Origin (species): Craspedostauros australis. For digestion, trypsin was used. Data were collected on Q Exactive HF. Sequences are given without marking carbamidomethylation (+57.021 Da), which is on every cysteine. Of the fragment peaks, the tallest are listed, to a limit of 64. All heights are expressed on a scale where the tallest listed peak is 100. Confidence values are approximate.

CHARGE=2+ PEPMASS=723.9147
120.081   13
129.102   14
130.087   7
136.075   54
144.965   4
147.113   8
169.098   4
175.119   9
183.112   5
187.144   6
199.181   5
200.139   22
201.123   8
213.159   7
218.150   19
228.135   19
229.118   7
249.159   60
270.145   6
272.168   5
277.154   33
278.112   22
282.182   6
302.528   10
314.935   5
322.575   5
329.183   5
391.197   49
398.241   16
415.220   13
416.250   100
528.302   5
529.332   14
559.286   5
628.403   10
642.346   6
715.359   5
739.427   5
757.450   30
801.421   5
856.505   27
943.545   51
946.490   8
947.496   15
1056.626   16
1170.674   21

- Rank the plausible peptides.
  IYNLSVEVIPTAK (confidence 99%)

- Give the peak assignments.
  y1-H2O: 129.102
y1-NH3: 130.087
immonium Y: 136.075
y1: 147.113
y2-H2O: 200.139
y2-NH3: 201.123
internal VI: 213.159
y2: 218.150
internal NL: 228.135
internal VE: 229.118
a2: 249.159
internal PTA: 270.145
b2: 277.154
internal YN: 278.112
b3: 391.197
y4-H2O: 398.241
internal SVEV: 415.220
y4: 416.250
y5: 529.332
y6: 628.403
y7-H2O: 739.427
y7: 757.450
b7-H2O: 801.421
y8: 856.505
y9: 943.545
y10: 1056.626
y11: 1170.674

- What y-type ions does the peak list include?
  y1, y2, y4, y5, y6, y7, y8, y9, y10 and y11.

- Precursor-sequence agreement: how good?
  Calculated m/z: 723.9138; error: +1.3 ppm.